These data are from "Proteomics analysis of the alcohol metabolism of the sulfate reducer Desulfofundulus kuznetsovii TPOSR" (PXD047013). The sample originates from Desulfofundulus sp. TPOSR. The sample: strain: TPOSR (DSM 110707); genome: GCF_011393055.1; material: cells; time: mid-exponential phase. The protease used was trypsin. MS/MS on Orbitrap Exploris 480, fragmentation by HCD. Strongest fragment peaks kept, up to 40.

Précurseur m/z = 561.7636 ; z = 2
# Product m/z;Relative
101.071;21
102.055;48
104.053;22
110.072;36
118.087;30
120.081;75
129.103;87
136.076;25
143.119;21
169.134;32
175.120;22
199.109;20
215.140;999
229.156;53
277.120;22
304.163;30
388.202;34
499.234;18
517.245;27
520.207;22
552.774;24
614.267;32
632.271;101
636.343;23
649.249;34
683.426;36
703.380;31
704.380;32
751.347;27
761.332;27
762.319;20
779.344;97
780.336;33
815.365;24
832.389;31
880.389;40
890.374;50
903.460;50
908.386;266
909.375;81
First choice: KMQEDFEPV
Confidence in the match: secure, 99%
Formula: C49H75N11O17S | Theoretical neutral mass: 1121.5063 Da | Mass error: +5.6 ppm | Cleavages seen: 6 of 8 | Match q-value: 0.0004 | Neutral mass: 1121.513 Da | Cleavage: one end was not made by the enzyme
Matched peaks: 215.140 is y2 | 908.386 is b7 | 632.271 is b5 | 779.344 is b6 | 120.081 is immonium F | 890.374 is b7-H2O | 102.055 is immonium E | 880.389 is a7 | 388.202 is b3 | 614.267 is b5-H2O | 118.087 is y1 | 761.332 is b6-H2O | 517.245 is b4 | 751.347 is a6 | 104.053 is immonium M | 277.120 is int FE | 520.207 is int QEDF | 101.071 is immonium Q | 762.319 is b6-NH3 | 499.234 is b4-H2O